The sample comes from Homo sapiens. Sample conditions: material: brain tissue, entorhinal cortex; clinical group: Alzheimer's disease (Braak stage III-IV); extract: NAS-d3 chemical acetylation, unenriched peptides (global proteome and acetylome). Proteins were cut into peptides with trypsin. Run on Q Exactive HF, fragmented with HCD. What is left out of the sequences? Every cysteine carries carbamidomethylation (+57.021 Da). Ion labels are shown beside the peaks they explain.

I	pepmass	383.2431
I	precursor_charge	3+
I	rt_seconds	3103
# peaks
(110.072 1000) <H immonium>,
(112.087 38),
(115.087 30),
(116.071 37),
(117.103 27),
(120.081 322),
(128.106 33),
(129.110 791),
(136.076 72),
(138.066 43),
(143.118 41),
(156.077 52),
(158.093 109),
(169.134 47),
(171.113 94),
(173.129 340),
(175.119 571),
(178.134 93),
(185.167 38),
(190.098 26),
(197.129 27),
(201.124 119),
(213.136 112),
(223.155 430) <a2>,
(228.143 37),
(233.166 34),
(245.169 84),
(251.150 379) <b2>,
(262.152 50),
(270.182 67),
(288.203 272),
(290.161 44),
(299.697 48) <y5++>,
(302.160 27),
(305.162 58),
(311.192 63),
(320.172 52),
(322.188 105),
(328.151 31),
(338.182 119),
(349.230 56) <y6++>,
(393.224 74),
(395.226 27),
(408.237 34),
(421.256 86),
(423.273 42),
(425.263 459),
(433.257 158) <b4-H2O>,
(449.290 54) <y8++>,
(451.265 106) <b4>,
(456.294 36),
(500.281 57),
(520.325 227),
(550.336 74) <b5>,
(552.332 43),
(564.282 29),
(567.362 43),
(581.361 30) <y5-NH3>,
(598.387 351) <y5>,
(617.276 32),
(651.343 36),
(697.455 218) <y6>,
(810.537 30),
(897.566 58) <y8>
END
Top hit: HILSVLPQIK
Estimated confidence: very weak, 35%
Next best: HISLVLPQIK (very weak, 5%)
The order of two neighbouring residues is in doubt.
Precursor neutral mass: 1146.707 Da